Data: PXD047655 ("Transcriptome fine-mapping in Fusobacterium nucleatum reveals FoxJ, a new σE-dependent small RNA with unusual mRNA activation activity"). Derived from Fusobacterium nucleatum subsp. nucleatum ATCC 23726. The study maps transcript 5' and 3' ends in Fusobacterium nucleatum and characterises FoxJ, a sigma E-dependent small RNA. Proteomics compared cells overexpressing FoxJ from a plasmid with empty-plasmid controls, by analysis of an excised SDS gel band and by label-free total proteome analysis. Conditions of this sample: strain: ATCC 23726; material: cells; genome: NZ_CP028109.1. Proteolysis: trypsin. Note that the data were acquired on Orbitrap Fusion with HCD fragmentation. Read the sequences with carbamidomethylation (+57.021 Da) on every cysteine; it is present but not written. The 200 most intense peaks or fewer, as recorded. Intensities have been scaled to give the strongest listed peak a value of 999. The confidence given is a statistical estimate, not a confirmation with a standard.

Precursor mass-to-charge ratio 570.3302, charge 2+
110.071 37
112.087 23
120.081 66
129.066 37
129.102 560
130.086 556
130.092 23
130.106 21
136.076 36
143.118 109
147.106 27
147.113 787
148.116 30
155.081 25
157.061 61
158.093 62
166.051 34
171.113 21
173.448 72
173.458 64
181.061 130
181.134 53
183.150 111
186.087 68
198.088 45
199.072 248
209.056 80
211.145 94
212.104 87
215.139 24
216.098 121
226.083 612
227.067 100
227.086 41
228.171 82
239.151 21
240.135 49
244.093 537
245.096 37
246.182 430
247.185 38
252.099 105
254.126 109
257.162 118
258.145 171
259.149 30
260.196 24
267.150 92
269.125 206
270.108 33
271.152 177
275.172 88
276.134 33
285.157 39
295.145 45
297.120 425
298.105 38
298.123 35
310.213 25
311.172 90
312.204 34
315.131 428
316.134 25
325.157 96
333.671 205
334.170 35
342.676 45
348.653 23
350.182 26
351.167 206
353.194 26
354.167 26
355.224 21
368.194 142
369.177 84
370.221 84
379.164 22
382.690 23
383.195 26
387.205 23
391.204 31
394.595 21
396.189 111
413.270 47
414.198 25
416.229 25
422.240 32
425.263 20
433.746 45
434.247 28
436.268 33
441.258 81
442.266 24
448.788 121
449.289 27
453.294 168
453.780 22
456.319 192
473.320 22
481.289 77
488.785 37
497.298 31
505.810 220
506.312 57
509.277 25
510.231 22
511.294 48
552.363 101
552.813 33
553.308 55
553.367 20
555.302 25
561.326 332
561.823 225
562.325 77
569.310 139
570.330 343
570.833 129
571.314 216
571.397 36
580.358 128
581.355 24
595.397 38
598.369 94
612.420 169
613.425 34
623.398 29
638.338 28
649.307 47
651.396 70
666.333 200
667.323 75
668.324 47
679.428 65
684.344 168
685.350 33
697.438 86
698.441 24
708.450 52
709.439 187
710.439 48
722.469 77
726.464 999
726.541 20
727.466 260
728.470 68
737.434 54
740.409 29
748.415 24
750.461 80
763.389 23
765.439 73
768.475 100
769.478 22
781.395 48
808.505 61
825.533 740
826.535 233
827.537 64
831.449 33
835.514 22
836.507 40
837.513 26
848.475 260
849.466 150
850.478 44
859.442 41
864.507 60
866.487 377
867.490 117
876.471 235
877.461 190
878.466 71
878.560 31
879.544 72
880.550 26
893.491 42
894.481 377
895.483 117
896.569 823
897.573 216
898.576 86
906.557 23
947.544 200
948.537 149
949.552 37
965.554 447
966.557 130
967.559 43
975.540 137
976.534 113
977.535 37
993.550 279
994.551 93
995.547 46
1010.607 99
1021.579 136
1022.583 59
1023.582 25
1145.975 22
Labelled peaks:
- 726.464: y6
- 896.569: y8
- 147.113: y1
- 825.533: y7
- 226.083: b2-H2O
- 129.102: y1-H2O
- 130.086: y1-NH3
- 244.093: b2
- 965.554: a9
- 246.182: y2
- 315.131: b3
- 297.120: b3-H2O
- 866.487: a8
- 894.481: b8
- 570.330: precursor++
- 561.326: precursor-H2O++
- 993.550: b9
- 727.466: y6 M+1
- 876.471: b8-H2O
- 826.535: y7 M+1
- 561.823: precursor-H2O++ M+1
- 505.810: y9++
- 897.573: y8 M+1
- 333.671: b6-H2O++
- 666.333: b6-H2O
- 456.319: y4
- 877.461: b8-NH3
- 709.439: y6-NH3
- 271.152: NR internal
- 612.420: y5
- 684.344: b6
- 975.540: b9-H2O
- 966.557: a9 M+1
- 570.833: precursor++ M+1
- 448.788: y8++
- 216.098: a2
- 867.490: a8 M+1
- 895.483: b8 M+1
- 183.150: PI-CO internal
- 396.189: b4-H2O
- 143.118: AV-CO internal
- 227.067: b2-NH3
- 1010.607: y9
- 211.145: PI internal
- 994.551: b9 M+1
- 898.576: y8 M+2
- 370.221: VNR internal
- 228.171: y2-H2O
- 441.258: AVNR internal
- 481.289: NRPI internal
- 562.325: precursor-H2O++ M+2
- 667.323: b6-NH3
- 879.544: y8-NH3
- 878.466: b8-NH3 M+1
- 186.087: NA internal
- 728.470: y6 M+2
- 827.537: y7 M+2
- 158.093: NA-CO internal
- 808.505: y7-NH3
- 506.312: y9++ M+1
- 710.439: y6-NH3 M+1
- 781.395: b7
- 413.270: y7++
- 668.324: b6-NH3 M+1
- 995.547: b9 M+2
- 342.676: b6++
- 967.559: a9 M+2
- 227.086: b2-H2O M+1
- 285.157: NAV internal
- 247.185: y2 M+1
- 595.397: y5-NH3
- 298.105: b3-NH3
- 245.096: b2 M+1
- 298.123: b3-H2O M+1
- 334.170: b6-H2O++ M+1
- 613.425: y5 M+1
- 685.350: b6 M+1
- 497.298: y9-NH3++
- 391.204: b7++
- 148.116: y1 M+1
- 449.289: y8++ M+1
- 880.550: y8-NH3 M+1
- 316.134: b3 M+1
- 310.213: PIV internal
- 414.198: b4
- 382.690: b7-NH3++
- 112.087: imm. R-NH3
- 763.389: b7-H2O
- 510.231: b5-H2O
- 171.113: AV internal
- 130.106: y1-H2O M+1
- 355.224: y6-NH3++
Rank 1: ENAVNRPIVK
Probability: 99%
Other candidates: nothing close
PTMs: none; Chemical formula: C49H86N16O15; Theoretical neutral mass: 1138.6459 Da; Share of listed intensity explained: 69%; Cleavages seen: 9 of 9; Protein: Cell shape-determining protein MreC (mreC, D5RAW3); Residues whose order the peaks leave open: none